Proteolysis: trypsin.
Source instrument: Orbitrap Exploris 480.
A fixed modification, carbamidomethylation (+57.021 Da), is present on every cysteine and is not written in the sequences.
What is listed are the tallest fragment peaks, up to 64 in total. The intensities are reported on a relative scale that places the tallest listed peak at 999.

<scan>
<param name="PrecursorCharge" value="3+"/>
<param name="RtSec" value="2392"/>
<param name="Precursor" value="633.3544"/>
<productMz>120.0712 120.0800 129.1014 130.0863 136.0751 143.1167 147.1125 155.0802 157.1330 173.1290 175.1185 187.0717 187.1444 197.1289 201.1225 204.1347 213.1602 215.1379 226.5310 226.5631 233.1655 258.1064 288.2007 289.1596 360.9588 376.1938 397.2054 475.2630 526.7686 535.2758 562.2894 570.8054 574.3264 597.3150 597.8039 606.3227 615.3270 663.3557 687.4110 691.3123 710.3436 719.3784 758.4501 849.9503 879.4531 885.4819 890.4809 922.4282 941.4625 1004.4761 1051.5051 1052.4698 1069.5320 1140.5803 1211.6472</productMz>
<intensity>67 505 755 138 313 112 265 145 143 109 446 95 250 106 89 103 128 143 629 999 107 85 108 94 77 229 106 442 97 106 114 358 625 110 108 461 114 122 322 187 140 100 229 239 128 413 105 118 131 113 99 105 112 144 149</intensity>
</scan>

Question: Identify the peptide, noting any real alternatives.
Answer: KASGRPELTEAAIVVSGGR (99%)

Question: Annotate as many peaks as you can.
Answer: y1 at 175.1185 | y3 at 289.1596 | y4 at 376.1938 | y5 at 475.2630 | b10-NH3(2+) at 526.7686 | b10(2+) at 535.2758 | b11-NH3(2+) at 562.2894 | b11(2+) at 570.8054 | y6 at 574.3264 | b12-H2O(2+) at 597.3150 | b12-NH3(2+) at 597.8039 | b12(2+) at 606.3227 | y7 at 687.4110 | y8 at 758.4501 | y17(2+) at 849.9503 | y18(2+) at 885.4819 | b11 at 1140.5803 | b12 at 1211.6472